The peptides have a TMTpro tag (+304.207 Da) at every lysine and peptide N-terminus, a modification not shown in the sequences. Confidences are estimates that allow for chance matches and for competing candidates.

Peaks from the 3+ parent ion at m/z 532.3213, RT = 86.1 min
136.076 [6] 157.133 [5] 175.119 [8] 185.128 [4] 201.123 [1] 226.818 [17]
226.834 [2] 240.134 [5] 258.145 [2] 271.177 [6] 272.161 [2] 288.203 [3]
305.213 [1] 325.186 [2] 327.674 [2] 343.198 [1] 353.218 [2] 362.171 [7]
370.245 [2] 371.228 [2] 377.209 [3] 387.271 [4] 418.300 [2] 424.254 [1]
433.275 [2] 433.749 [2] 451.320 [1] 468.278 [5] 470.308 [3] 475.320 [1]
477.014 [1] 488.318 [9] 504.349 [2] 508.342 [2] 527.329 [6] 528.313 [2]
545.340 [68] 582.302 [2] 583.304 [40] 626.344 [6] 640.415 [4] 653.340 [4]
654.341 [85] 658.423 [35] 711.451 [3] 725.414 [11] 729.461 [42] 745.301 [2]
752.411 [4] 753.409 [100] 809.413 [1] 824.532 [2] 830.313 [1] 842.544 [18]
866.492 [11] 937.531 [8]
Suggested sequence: YDAVIALGTVIR [0.99]
Mods: only the fixed ones
Calculated mass: 1593.9415 Da
Explained intensity: 89%
Bond coverage: 11 of 11
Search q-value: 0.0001
Measured neutral mass: 1593.942 Da
Residues the ladder does not order: none
Assigned peaks: Imm-Y (136.076), int. IA-CO (157.133), y1 (175.119), int. IA (185.128), int. TV (201.123), int. GTV-H2O (240.134), int. GTV (258.145), y2-NH3 (271.177), int. LGT (272.161), y2 (288.203), cleaved tag (305.213), int. ALGT (343.198), y3-NH3 (370.245), int. LGTV (371.228), y3 (387.271), b1 (468.278), y4-H2O (470.308), y4 (488.318), y5-H2O (527.329), y5-NH3 (528.313), y5 (545.340), b2 (583.304), a3 (626.344), y6-H2O (640.415), b3 (654.341), y6 (658.423), y7-H2O (711.451), a4 (725.414), y7 (729.461), b4 (753.409), y8-H2O (824.532), y8 (842.544), b5 (866.492), b6 (937.531)

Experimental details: Digestion was done with trypsin. The data come from Orbitrap Fusion Lumos.